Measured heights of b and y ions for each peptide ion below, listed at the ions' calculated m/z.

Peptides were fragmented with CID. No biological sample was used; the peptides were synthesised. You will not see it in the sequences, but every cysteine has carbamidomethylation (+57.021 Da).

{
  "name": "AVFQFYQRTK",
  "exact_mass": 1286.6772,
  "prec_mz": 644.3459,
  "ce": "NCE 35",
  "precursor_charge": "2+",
  "peak_list": [[559.2931,100,"y8++"],[842.4519,40,"y6"],[695.3835,33,"y5"],[532.3202,16,"y4"],[404.2616,15,"y3"],[970.5105,12,"y7"],[1117.5789,12,"y8"],[485.7589,11,"y7++"],[1040.5312,7,"b8"],[608.8273,7,"y9++"],[1141.5789,7,"b9"],[593.3082,6,"b5"],[318.1812,5,"b3"],[446.2398,4,"b4"],[884.4301,4,"b7"],[248.1605,3,"y2"],[756.3715,2,"b6"],[421.7296,2,"y6++"],[571.2931,2,"b9++"],[520.7692,1,"b8++"],[348.1954,1,"y5++"]]
}

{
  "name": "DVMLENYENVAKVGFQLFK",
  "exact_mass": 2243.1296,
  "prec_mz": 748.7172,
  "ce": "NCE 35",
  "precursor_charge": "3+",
  "peak_list": [[893.4622,100,"y15++"],[950.0042,89,"y16++"],[828.9409,42,"y14++"],[739.4138,13,"y6"],[771.9194,12,"y13++"],[346.1431,11,"b3"],[690.3877,9,"y12++"],[459.2272,7,"b4"],[588.2698,6,"b5"],[703.8347,6,"b12++"],[975.9851,5,"b17++"],[682.3923,5,"y5"],[838.4822,5,"y7"],[625.8664,5,"y11++"],[483.7922,4,"y8++"],[1278.5671,3,"b11"],[865.3760,3,"b7"],[855.4138,2,"b15++"],[781.8796,2,"b14++"],[519.3107,2,"y9++"],[702.3127,2,"b6"],[568.8450,2,"y10++"],[1207.5299,2,"b10"],[994.4186,1,"b8"],[215.1026,1,"b2"],[919.4431,1,"b16++"],[294.1812,1,"y2"],[535.3239,1,"y4"],[966.5771,1,"y8"],[407.2653,1,"y3"],[1065.0586,1,"y18++"],[1108.4615,1,"b9"],[1406.6620,1,"b12"],[1037.6143,1,"y9"],[753.3689,1,"b13++"],[1250.7256,1,"y11"],[370.2105,1,"y6++"],[341.6998,1,"y5++"],[1136.6826,1,"y10"],[1379.7682,1,"y12"],[1505.7305,1,"b13"],[268.1656,1,"y4++"],[1542.8315,1,"y13"],[1709.8203,1,"b15"]]
}

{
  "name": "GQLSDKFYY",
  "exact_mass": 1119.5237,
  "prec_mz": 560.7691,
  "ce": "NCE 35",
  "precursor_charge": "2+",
  "peak_list": [[939.4570,100,"b8"],[822.3668,55,"y6"],[935.4509,45,"y7"],[776.3937,45,"b7"],[345.1445,39,"y2"],[470.2322,34,"b8++"],[182.0812,33,"y1"],[186.0873,21,"b2"],[299.1714,17,"b3"],[735.3348,11,"y5"],[629.3253,7,"b6"],[532.2584,5,"y8++"],[386.2034,5,"b4"],[468.2291,4,"y7++"],[501.2303,4,"b5"],[620.3079,4,"y4"],[492.2129,4,"y3"],[388.7005,1,"b7++"],[368.1711,1,"y5++"],[315.1663,1,"b6++"]]
}

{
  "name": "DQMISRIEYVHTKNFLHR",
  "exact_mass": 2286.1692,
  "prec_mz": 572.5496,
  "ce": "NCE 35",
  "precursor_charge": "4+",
  "peak_list": [[244.0928,100,"b2"],[722.3782,46,"y11++"],[686.3733,38,"y5"],[657.8569,37,"y10++"],[526.7911,35,"y8++"],[375.1333,34,"b3"],[778.9202,23,"y12++"],[705.0264,22,"b17+++"],[458.2274,21,"b11+++"],[458.2616,21,"y7++"],[488.2173,17,"b4"],[737.3614,13,"b12++"],[425.2619,12,"y3"],[801.4089,12,"b13++"],[534.6083,12,"b13+++"],[487.2422,11,"b8++"],[366.1789,11,"b6++"],[312.1779,11,"y2"],[731.3505,10,"b6"],[814.4683,9,"y6"],[175.1190,8,"y1"],[519.6159,7,"y12+++"],[351.5298,6,"y8+++"],[915.5159,5,"y7"],[343.6903,5,"y5++"],[724.7214,5,"y17+++"],[576.3253,5,"y9++"],[384.5526,4,"y9+++"],[973.4772,4,"b8"],[481.9212,4,"y11+++"],[844.4346,3,"b7"],[858.4303,3,"b14++"],[422.7209,3,"b7++"],[229.4626,2,"y5+++"],[272.1609,2,"y6+++"],[286.6688,2,"y4++"],[213.1346,1,"y3++"],[1136.5405,1,"b9"],[900.4868,1,"y14++"],[931.9645,1,"b15++"],[1235.6089,1,"b10"],[988.5065,1,"b16++"],[1052.5748,1,"y8"],[572.6226,1,"b14+++"],[571.6497,1,"y13+++"],[191.4483,1,"y4+++"],[1022.5491,1,"y16++"],[568.7739,1,"b9++"],[1314.7065,1,"y10"]]
}

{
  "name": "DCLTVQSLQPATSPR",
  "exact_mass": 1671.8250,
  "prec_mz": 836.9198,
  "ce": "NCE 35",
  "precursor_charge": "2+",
  "peak_list": [[628.3413,100,"y6"],[1045.4983,42,"b9"],[756.3999,35,"y7"],[1084.5746,25,"y10"],[917.4397,20,"b8"],[956.5160,19,"y9"],[359.2037,13,"y3"],[1314.6359,12,"b12"],[869.4839,9,"y8"],[804.3557,7,"b7"],[1183.6429,6,"y11"],[717.3236,6,"b6"],[779.4063,5,"y14++"],[1284.6907,5,"y12"],[589.2650,4,"b5"],[699.3910,4,"y13++"],[1401.6678,4,"b13"],[460.2514,3,"y4"],[490.1966,3,"b4"],[272.1717,3,"y2"],[1213.5881,2,"b11"],[389.1489,2,"b3"],[531.2885,1,"y5"],[276.0649,1,"b2"],[592.3251,1,"y11++"],[1142.5510,1,"b10"],[642.8489,1,"y12++"],[1397.7747,1,"y13"],[1498.7206,1,"b14"],[435.2456,1,"y8++"]]
}

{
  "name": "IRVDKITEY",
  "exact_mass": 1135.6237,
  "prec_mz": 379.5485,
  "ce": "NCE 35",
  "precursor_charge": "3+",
  "peak_list": [[478.2822,100,"b8++"],[182.0812,19,"y1"],[413.7609,4,"b7++"],[363.2371,3,"b6++"],[512.2771,2,"y8++"],[270.1924,2,"b2"],[484.2878,1,"b4"],[434.2266,1,"y7++"],[412.1714,1,"y3"],[242.6475,1,"b4++"],[311.1237,1,"y2"],[369.2609,1,"b3"],[653.3505,1,"y5"],[525.2555,1,"y4"],[612.3828,1,"b5"],[185.1341,1,"b3++"],[725.4669,1,"b6"],[327.1789,1,"y5++"],[768.3774,1,"y6"],[135.5999,1,"b2++"],[867.4458,1,"y7"],[384.6924,1,"y6++"],[826.5145,1,"b7"]]
}

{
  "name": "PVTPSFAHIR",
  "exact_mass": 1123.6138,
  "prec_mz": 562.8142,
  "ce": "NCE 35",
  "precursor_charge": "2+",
  "peak_list": [[827.4523,100,"y7"],[464.7536,75,"y8++"],[928.4999,41,"y8"],[298.1761,37,"b3"],[425.2619,19,"y3"],[496.2990,17,"y4"],[197.1284,15,"b2"],[514.2878,12,"y9++"],[414.2298,10,"y7++"],[700.3665,8,"b7"],[950.5094,7,"b9"],[482.2609,7,"b5"],[288.2030,7,"y2"],[175.1190,6,"y1"],[629.3293,6,"b6"],[643.3674,6,"y5"],[730.3995,5,"y6"],[837.4254,4,"b8"],[1027.5684,4,"y9"],[419.2163,3,"b8++"],[322.1874,3,"y5++"],[395.2289,1,"b4"]]
}

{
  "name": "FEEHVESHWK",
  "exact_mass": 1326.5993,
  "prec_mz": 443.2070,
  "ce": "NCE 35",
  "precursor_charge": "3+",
  "peak_list": [[526.2514,100,"y8++"],[590.7727,85,"y9++"],[591.2542,79,"b9++"],[277.1183,35,"b2"],[686.3256,28,"y5"],[557.2831,24,"y4"],[393.2007,23,"y6++"],[543.2198,23,"b4"],[461.7301,20,"y7++"],[333.1921,18,"y2"],[785.3940,14,"y6"],[386.1690,13,"b6++"],[279.1452,13,"y4++"],[498.2145,11,"b8++"],[771.3308,6,"b6"],[321.6477,5,"b5++"],[642.2882,5,"b5"],[272.1135,5,"b4++"],[147.1128,4,"y1"],[406.1609,4,"b3"],[470.2510,4,"y3"],[429.6851,3,"b7++"],[995.4218,3,"b8"],[343.6665,2,"y5++"],[235.6292,2,"y3++"],[858.3629,2,"b7"],[922.4530,1,"y7"],[167.0997,1,"y2++"]]
}

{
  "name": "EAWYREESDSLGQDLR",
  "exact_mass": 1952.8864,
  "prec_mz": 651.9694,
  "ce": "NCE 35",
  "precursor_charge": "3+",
  "peak_list": [[588.3100,100,"y5"],[683.7991,18,"b11++"],[877.4106,14,"y14++"],[627.2571,14,"b10++"],[531.2885,13,"y4"],[784.3710,10,"y13++"],[701.3940,9,"y6"],[833.8526,9,"b14++"],[288.2030,7,"y2"],[403.2299,7,"y3"],[788.4261,5,"y7"],[890.3947,5,"b15++"],[702.8393,5,"y12++"],[712.3099,5,"b12++"],[776.3392,4,"b13++"],[583.7411,4,"b9++"],[495.7462,3,"y9++"],[990.4850,3,"y9"],[351.2007,3,"y6++"],[903.4531,3,"y8"],[835.3734,3,"b6"],[1253.5070,3,"b10"],[394.7167,2,"y7++"],[550.2296,2,"b4"],[387.1663,2,"b3"],[452.2302,1,"y8++"],[294.6586,1,"y5++"],[526.2276,1,"b8++"],[964.4159,1,"b7"],[560.2675,1,"y10++"],[1166.4749,1,"b9"],[266.1479,1,"y4++"],[201.0870,1,"b2"],[912.9292,1,"y15++"],[1051.4480,1,"b8"],[706.3307,1,"b5"],[1119.5277,1,"y10"],[1366.5909,1,"b11"],[418.1903,1,"b6++"],[1423.6124,1,"b12"]]
}

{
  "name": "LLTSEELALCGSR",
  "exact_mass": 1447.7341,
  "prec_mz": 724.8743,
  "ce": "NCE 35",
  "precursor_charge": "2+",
  "peak_list": [[479.2031,100,"y4"],[592.2872,92,"y5"],[663.3243,88,"y6"],[970.5455,51,"b9"],[857.4615,49,"b8"],[905.4509,41,"y8"],[776.4083,40,"y7"],[1222.5732,38,"y11"],[611.7902,35,"y11++"],[673.3403,31,"b6"],[786.4244,29,"b7"],[1130.5762,28,"b10"],[319.1725,27,"y3"],[1121.5255,26,"y10"],[262.1510,21,"y2"],[544.2977,19,"b5"],[668.3323,18,"y12++"],[453.2291,16,"y8++"],[1034.4935,13,"y9"],[1274.6296,11,"b12"],[227.1754,11,"b2"],[328.2231,10,"b3"],[1187.5977,9,"b11"],[561.2664,6,"y10++"],[332.1658,1,"y6++"],[1335.6573,1,"y12"],[415.2551,1,"b4"]]
}

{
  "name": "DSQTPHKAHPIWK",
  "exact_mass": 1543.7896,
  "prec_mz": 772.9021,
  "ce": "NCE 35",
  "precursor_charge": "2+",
  "peak_list": [[715.3886,100,"y12++"],[1002.4752,84,"b9"],[543.3289,71,"y4"],[699.8493,66,"b12++"],[751.4250,50,"y6"],[1113.6316,48,"y9"],[557.3195,44,"y9++"],[1212.6119,35,"b11"],[333.1921,21,"y2"],[333.6457,21,"b6++"],[432.1725,18,"b4"],[666.2842,13,"b6"],[794.3792,12,"b7"],[680.3879,12,"y5"],[446.2762,9,"y3"],[440.2636,9,"y7++"],[879.5200,8,"y7"],[865.4163,7,"b8"],[550.2676,7,"b10++"],[1214.6793,6,"y10"],[529.2253,4,"b5"],[671.8726,3,"y11++"],[501.7412,2,"b9++"],[1398.6913,2,"b12"]]
}